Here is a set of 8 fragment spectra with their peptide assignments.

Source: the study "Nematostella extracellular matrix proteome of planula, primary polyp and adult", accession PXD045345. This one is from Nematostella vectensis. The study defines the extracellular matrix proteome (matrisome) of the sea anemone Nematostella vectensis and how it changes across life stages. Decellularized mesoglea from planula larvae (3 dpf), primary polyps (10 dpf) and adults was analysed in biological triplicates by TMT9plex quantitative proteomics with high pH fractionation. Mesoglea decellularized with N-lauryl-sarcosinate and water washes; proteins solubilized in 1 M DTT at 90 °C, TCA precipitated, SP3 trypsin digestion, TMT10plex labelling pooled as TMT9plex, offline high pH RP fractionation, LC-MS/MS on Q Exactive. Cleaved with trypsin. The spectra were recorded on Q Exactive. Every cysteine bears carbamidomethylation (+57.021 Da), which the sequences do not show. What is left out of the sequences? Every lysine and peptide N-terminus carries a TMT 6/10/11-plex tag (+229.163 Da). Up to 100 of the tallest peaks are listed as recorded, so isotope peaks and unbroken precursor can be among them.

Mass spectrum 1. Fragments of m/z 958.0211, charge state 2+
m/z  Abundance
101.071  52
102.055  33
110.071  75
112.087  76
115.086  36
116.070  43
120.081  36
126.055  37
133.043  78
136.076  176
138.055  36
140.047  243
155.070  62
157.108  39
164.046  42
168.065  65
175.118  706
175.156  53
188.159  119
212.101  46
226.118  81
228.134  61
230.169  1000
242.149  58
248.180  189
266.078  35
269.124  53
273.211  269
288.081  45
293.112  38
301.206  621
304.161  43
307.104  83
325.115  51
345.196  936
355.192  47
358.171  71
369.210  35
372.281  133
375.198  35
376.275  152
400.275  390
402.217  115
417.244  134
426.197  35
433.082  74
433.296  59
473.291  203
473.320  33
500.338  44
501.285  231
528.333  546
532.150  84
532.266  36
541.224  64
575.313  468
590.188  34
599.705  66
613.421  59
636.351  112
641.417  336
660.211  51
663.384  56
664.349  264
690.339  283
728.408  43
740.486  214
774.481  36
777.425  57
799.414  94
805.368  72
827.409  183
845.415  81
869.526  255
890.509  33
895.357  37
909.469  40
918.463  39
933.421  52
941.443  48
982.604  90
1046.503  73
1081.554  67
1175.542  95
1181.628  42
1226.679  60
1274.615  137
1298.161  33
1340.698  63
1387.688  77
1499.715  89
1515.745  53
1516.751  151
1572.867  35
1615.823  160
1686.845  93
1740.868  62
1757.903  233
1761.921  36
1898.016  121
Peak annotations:
y1 +R: 175.118
y2 +E: 304.161
y3 +A: 375.198
y5 +TV: 575.313
y6 +D: 690.339
y7 +D: 805.368
y8 +Q: 933.421
y9 +L: 1046.503
y10 +E: 1175.542
y11 +V: 1274.615
b1 +A: 301.206
b2 +V: 400.275
b3 +Q: 528.333
b4 +I: 641.417
b5 +V: 740.486
b6 +E: 869.526
b7 +L: 982.604
y1-H2O: 157.108
y3-NH3: 358.171
a1: 273.211
a2: 372.281
a3: 500.338
a4: 613.421
Imm-Q: 101.071
Imm-E: 102.055
Imm-R-NH3: 112.087
intact tag: 230.169
Hits:
#1 AVQIVELQDDTVAER - 99%
Calculated mass: 1914.0261 Da
Share of listed intensity explained: 48%
Bond coverage: 13 of 14
Source protein: Intraflagellar transport protein 172 homolog (NEMVEDRAFT_v1g169781, A7SES7)
Measured neutral mass: 1914.028 Da
Order not fixed by the main ion series: T11-V12

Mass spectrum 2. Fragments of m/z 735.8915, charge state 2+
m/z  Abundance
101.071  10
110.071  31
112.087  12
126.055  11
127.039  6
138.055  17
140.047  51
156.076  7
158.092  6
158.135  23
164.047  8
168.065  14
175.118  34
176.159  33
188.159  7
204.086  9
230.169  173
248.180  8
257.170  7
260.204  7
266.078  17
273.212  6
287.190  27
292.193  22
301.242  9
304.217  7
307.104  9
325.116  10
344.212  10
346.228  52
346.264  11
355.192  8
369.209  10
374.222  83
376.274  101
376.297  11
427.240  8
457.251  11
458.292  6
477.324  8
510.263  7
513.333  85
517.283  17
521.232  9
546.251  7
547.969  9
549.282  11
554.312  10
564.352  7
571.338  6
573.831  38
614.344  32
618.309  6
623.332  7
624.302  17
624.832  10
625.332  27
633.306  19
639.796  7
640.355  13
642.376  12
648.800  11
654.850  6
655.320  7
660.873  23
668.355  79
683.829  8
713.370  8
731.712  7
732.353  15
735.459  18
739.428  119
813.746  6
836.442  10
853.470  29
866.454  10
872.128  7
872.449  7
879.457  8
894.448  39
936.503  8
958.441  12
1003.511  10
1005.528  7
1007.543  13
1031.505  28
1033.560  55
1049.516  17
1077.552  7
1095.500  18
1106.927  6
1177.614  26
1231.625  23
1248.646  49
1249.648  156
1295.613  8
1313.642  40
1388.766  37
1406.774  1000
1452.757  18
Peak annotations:
y1 +K: 376.274
y2 +H: 513.333
y3 +E: 642.376
y4 +P: 739.428
y5 +N: 853.470
y5++: 427.240
y7++ +PM[Oxidation]: 549.282
b1 +G: 287.190
b2 +S: 374.222
b4 +PM[Oxidation]: 618.309
b5 +N: 732.353
b7 +PE: 958.441
b8 +H: 1095.500
y5-NH3: 836.442
y6-CH4SO: 936.503
y7-CH4SO: 1033.560
y7-CH4SO++: 517.283
b4-CH4SO: 554.312
b5-CH4SO: 668.355
b7-CH4SO: 894.448
b8-CH4SO: 1031.505
a2: 346.228
Imm-H: 110.071
intact tag: 230.169
Hits:
#1 GSPM[Oxidation]NPEHK - 99%
Calculated mass: 1469.7702 Da
Share of listed intensity explained: 32%
Bond coverage: 7 of 8
Source protein: Endothelin-converting enzyme 1 (NEMVEDRAFT_v1g105766, A7S632)
Measured neutral mass: 1469.768 Da
Order not fixed by the main ion series: P3-M4

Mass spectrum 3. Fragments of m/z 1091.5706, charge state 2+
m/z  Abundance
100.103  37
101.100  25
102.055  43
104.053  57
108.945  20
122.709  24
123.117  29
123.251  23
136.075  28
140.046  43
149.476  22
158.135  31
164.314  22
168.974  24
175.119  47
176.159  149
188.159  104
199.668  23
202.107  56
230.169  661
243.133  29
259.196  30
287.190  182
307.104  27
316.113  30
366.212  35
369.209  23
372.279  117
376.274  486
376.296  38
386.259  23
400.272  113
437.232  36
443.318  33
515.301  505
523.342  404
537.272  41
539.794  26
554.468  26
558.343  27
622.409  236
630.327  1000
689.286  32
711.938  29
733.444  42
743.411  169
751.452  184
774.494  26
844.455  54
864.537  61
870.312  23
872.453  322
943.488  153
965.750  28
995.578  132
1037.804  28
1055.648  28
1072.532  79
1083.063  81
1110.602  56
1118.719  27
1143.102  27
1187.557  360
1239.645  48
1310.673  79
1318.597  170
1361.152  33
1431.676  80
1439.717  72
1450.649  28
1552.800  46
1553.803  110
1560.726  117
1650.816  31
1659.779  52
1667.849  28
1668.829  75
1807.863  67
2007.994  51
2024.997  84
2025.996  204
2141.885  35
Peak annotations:
y1 +K: 376.274
y2 +F: 523.342
y3 +V: 622.409
y4 +E: 751.452
y5 +I: 864.537
y6 +M: 995.578
y7 +D: 1110.602
y8 +E: 1239.645
y9 +A: 1310.673
y10 +E: 1439.717
y11 +I: 1552.800
b1 +G: 287.190
b2 +L: 400.272
b3 +D: 515.301
b4 +D: 630.327
b5 +I: 743.411
b6 +E: 872.453
b7 +A: 943.488
b8 +E: 1072.532
b9 +D: 1187.557
b10 +M: 1318.597
b11 +I: 1431.676
b12 +E: 1560.726
b13 +V: 1659.779
y4-H2O: 733.444
y12-NH3: 1650.816
a1: 259.196
a2: 372.279
a6: 844.455
prec-NH3++: 1083.063
internal IE: 243.133
internal AED: 316.113
Imm-E: 102.055
Imm-M: 104.053
intact tag: 230.169
Hits:
#1 GLDDIEAEDMIEVFK - 99%
Calculated mass: 2181.1281 Da
Share of listed intensity explained: 76%
Bond coverage: 14 of 14
Source protein: C-factor (NEMVEDRAFT_v1g158927, A7RI22)
Measured neutral mass: 2181.127 Da
Order not fixed by the main ion series: none

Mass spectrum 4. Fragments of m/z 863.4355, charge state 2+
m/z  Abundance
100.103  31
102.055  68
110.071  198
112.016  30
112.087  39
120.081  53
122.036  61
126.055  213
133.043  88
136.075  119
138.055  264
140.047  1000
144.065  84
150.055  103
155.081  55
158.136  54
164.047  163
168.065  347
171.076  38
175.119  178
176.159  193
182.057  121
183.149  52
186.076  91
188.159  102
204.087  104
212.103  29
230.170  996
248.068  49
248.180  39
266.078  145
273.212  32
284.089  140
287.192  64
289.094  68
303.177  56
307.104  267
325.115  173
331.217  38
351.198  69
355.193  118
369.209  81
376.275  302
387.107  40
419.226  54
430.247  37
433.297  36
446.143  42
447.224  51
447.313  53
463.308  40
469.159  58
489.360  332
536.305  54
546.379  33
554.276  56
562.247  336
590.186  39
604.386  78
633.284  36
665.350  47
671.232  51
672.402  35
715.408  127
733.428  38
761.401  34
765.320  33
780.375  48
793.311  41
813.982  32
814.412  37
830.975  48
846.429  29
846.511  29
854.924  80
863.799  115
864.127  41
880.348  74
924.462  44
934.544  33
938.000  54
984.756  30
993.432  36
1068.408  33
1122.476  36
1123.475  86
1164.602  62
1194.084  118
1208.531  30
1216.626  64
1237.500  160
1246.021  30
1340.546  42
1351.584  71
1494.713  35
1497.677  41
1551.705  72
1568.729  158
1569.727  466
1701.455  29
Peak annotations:
y1 +K: 376.275
y2 +L: 489.360
y3 +D: 604.386
y4 +E: 733.428
y5 +L: 846.511
y8 +ACS: 1164.602
b1 +G: 287.192
b2 +C: 447.224
b3 +D: 562.247
b4 +A: 633.284
b5 +C: 793.311
b6 +S: 880.348
b7 +L: 993.432
b8 +E: 1122.476
b9 +D: 1237.500
a2: 419.226
a5: 765.320
prec-NH3++: 854.924
Imm-E: 102.055
Imm-C(cam): 133.043
intact tag: 230.170
Hits:
#1 GCDACSLEDLK - 99%
Calculated mass: 1724.8479 Da
Share of listed intensity explained: 28%
Bond coverage: 10 of 10
Source protein: Zinc finger MYND domain-containing protein 10 (NEMVEDRAFT_v1g165958, A7S3C8)
Measured neutral mass: 1724.856 Da
Order not fixed by the main ion series: none

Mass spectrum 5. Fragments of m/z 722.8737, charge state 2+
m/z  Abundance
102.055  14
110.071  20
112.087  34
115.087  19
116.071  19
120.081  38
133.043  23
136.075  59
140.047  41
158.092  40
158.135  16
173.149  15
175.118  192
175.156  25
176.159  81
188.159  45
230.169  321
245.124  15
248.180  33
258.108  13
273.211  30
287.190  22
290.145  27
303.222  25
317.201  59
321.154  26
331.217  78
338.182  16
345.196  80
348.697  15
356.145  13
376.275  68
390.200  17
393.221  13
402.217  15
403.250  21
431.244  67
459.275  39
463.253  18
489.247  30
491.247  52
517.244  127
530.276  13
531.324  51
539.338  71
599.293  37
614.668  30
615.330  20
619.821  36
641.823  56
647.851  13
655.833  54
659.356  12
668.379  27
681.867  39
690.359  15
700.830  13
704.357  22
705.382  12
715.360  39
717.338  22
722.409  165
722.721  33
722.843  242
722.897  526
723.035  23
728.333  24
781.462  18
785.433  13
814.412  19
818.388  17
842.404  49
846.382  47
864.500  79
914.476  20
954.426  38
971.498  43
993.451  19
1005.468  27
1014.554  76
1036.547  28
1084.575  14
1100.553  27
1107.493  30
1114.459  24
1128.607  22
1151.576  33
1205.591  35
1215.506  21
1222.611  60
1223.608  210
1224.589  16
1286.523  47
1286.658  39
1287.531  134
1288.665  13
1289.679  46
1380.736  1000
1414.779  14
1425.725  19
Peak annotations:
y1 +K: 376.275
y2 +Y: 539.338
y3 +E: 668.379
y4 +L: 781.462
y7 +GDM[Oxidation]: 1100.553
b1 +D: 345.196
b2 +G: 402.217
b3 +D: 517.244
y5-CH4SO: 864.500
y7-CH4SO: 1036.547
b6-CH4SO: 842.404
b7-CH4SO: 1005.468
a1: 317.201
a3: 489.247
Imm-E: 102.055
Imm-Y: 136.075
intact tag: 230.169
Hits:
#1 DGDM[Oxidation]LEYK - 90%
Calculated mass: 1443.7321 Da
Share of listed intensity explained: 19%
Bond coverage: 7 of 7
Source protein: Talin (NEMVEDRAFT_v1g159935, A7RL15)
Measured neutral mass: 1443.733 Da
Order not fixed by the main ion series: none

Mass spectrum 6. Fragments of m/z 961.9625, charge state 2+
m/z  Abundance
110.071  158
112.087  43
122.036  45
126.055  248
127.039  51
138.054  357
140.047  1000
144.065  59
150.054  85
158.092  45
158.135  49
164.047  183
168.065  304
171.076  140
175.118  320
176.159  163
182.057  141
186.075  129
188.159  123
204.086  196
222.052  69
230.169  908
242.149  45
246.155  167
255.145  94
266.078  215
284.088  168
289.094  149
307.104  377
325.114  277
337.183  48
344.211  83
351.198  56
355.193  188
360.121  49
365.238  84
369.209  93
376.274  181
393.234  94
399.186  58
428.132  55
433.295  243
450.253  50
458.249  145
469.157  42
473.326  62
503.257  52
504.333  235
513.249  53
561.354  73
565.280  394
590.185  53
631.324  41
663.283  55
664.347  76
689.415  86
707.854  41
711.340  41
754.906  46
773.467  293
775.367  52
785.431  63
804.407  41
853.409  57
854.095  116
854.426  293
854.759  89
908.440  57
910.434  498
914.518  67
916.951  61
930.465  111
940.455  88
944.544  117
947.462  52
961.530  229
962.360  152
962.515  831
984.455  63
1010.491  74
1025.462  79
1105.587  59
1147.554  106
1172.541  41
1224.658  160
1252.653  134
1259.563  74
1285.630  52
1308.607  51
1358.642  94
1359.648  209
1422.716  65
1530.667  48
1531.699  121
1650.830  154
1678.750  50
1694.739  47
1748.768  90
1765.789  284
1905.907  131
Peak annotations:
y1 +R: 175.118
y2 +A: 246.155
y5 +AGE: 503.257
y6 +C: 663.283
y9 +AHL: 984.455
y11 +ST: 1172.541
y12 +S: 1259.563
y13 +V: 1358.642
b1 +Y: 393.234
b2 +G: 450.253
b3 +D: 565.280
b4 +V: 664.347
b8: 1010.491
b9 +H: 1147.554
y1-NH3: 158.092
a1: 365.238
Imm-H: 110.071
Imm-R-NH3: 112.087
intact tag: 230.169
Hits:
#1 YGDVSSTAHLCAGEAR - 99%
Calculated mass: 1921.9155 Da
Share of listed intensity explained: 20%
Bond coverage: 12 of 15
Measured neutral mass: 1921.910 Da
Order not fixed by the main ion series: S6-T7, A12-E14

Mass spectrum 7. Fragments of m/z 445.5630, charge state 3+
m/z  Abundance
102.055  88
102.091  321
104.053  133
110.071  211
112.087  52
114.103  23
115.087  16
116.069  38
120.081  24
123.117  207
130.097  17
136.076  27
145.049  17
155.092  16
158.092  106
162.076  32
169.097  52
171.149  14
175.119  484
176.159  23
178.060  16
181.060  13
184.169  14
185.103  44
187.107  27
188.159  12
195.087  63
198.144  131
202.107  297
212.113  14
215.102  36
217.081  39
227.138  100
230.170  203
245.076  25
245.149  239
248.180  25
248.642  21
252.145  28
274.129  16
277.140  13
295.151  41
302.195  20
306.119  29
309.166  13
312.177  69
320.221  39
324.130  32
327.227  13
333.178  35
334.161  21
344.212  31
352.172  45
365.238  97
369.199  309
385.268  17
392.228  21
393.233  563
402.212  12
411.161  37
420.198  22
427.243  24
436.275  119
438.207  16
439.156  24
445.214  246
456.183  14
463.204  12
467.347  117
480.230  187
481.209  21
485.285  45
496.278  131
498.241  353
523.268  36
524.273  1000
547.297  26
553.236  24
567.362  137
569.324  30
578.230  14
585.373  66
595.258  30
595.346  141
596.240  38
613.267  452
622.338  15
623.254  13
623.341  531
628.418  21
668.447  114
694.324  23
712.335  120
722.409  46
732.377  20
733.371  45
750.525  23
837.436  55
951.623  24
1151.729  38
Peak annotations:
y1 +R: 175.119
y2 +H: 312.177
y3 +G: 369.199
y3++: 185.103
y4 +E: 498.241
y5 +D: 613.267
y6 +V: 712.335
b1 +Y: 393.233
b2 +M: 524.273
b3 +V: 623.341
b4 +V: 722.409
b5 +D: 837.436
y1-NH3: 158.092
y2-NH3: 295.151
y3-NH3: 352.172
y4-H2O: 480.230
y4-NH3: 481.209
y5-H2O: 595.258
y5-NH3: 596.240
y6-H2O: 694.324
a1: 365.238
a2: 496.278
a3: 595.346
internal VD-CO: 187.107
internal GH: 195.087
internal VD: 215.102
internal DE-CO: 217.081
internal DE: 245.076
internal EGH-H2O: 306.119
internal EGH: 324.130
internal DEGH: 439.156
internal MVVD: 445.214
Imm-E: 102.055
Imm-M: 104.053
Imm-H: 110.071
Imm-R-NH3: 112.087
Imm-Y: 136.076
intact tag: 230.170
Hits:
#1 YMVVDEGHR - 99%
Calculated mass: 1333.6652 Da
Share of listed intensity explained: 67%
Bond coverage: 8 of 8
Source protein: Uncharacterized protein (NEMVEDRAFT_v1g178940, A7RK66)
Measured neutral mass: 1333.667 Da
Order not fixed by the main ion series: none

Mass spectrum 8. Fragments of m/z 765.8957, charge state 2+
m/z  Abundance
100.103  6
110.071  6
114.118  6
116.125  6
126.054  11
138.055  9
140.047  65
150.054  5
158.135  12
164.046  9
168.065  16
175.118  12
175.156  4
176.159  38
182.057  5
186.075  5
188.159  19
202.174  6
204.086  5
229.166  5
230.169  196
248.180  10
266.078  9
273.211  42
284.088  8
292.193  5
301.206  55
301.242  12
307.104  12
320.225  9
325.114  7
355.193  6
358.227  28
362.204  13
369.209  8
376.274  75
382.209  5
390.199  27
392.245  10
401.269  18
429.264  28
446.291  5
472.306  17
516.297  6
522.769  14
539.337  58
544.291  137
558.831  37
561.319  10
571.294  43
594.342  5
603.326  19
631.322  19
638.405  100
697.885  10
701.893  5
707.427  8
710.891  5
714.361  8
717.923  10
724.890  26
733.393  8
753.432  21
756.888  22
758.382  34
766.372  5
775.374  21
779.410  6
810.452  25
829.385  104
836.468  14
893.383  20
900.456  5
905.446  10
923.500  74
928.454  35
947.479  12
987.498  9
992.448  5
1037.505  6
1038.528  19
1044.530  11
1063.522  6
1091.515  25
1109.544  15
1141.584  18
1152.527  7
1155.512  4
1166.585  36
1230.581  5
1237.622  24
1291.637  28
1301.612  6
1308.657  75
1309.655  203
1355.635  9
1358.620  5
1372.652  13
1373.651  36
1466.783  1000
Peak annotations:
y1 +K: 376.274
y2 +Y: 539.337
y3 +V: 638.405
y4 +D: 753.432
y6 +SM[Oxidation]: 987.498
y9 +GAD: 1230.581
b1 +A: 301.206
b2 +G: 358.227
b3 +A: 429.264
b4 +D: 544.291
b5 +S: 631.322
b7 +M[Oxidation]D: 893.383
b8 +V: 992.448
b9 +Y: 1155.512
y5-CH4SO: 836.468
y6-CH4SO: 923.500
y7-CH4SO: 1038.528
y9-CH4SO: 1166.585
b6-CH4SO: 714.361
b7-CH4SO: 829.385
b8-CH4SO: 928.454
b9-CH4SO: 1091.515
a1: 273.211
a3: 401.269
a4: 516.297
a5: 603.326
prec-H2O++: 756.888
intact tag: 230.169
Hits:
#1 AGADSM[Oxidation]DVYK - 99%
Calculated mass: 1529.7801 Da
Share of listed intensity explained: 35%
Bond coverage: 9 of 9
Measured neutral mass: 1529.777 Da
Order not fixed by the main ion series: none